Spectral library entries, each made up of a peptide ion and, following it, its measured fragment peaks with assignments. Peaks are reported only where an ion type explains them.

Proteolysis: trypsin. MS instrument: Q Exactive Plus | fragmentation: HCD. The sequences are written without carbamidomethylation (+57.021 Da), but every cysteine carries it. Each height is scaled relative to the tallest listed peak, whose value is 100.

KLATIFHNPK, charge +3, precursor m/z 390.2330
84.081 : 70 <Imm-K-NH3>
86.097 : 100 <Imm-L/I>
110.071 : 20 <Imm-H>
120.080 : 53 <Imm-F>
129.102 : 57 <y1-H2O>
130.086 : 21 <y1-NH3>
147.112 : 27 <y1>
244.164 : 6 <y2>
358.208 : 6 <y3>
495.265 : 4 <y4>
642.334 : 6 <y5>
Match probability: 99%